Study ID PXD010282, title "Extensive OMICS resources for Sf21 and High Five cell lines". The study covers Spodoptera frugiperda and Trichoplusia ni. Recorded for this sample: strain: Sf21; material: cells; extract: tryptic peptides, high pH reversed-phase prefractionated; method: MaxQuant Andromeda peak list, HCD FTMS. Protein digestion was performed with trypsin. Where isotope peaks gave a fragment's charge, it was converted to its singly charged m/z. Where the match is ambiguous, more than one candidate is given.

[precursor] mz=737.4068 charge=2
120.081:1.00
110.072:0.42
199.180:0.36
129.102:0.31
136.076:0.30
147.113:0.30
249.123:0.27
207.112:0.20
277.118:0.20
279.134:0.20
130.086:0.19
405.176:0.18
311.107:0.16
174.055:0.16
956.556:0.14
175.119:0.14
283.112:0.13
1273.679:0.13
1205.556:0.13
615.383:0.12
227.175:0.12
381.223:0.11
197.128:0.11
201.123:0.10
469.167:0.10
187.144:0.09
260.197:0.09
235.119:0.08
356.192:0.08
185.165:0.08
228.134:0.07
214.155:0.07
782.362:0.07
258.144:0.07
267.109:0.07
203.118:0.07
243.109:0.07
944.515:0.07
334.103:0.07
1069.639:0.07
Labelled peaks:
- 147.113: y1
- 260.197: y2
- 615.383: y5
- 956.556: y8
- 1069.639: y9
- 277.118: b2
- 405.176: b3
- 129.102: y1-18
- 130.086: y1-17
- 249.123: a2
- 356.192: int. QIN
- 120.081: immonium F
Top hit: FEQINNINQLLK
Confidence: near certain, 99%
Modifications: none
Calculated monoisotopic mass: 1472.7987 Da
Bond coverage: 6 of 11
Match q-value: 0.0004
Residues the ladder does not order: F1-E2, N5-I7, N8-L10